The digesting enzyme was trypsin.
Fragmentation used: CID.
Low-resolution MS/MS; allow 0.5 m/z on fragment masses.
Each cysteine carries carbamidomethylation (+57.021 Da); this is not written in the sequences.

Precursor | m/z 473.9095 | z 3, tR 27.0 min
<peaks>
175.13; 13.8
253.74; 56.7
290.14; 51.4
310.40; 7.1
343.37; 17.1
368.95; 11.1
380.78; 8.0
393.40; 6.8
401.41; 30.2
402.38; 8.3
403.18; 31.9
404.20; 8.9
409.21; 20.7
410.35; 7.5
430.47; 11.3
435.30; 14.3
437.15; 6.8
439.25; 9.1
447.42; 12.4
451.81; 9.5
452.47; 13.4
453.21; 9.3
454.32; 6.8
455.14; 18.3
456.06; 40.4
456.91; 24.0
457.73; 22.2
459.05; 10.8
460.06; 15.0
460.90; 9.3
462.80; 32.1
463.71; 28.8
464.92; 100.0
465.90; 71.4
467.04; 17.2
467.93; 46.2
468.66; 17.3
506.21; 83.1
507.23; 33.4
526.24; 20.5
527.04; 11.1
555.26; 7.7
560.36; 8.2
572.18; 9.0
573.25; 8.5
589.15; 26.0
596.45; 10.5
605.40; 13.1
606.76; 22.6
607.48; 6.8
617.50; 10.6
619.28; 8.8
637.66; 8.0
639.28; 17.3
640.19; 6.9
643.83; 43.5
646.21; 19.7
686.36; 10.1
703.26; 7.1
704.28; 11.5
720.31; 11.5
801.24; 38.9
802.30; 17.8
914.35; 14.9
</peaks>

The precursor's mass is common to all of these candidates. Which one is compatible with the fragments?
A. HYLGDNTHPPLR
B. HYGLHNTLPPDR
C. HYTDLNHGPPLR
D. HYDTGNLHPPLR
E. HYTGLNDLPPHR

E, namely HYTGLNDLPPHR. Count the b and y ions that match: 7 for A, 4 for B, 4 for C, 7 for D and 17 for E.

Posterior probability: 0.99
Labelled peaks:
175.13 y_1
253.74 y_4 2+
310.40 y_5 2+
401.41 b_7 2+
409.21 y_3
410.35 y_3 isotope
459.05 b_4
467.93 precursor-H2O 3+
506.21 y_4
507.23 y_4 isotope
560.36 y_10 2+
572.18 b_5
619.28 y_5
686.36 b_6
801.24 b_7
802.30 b_7 isotope
914.35 b_8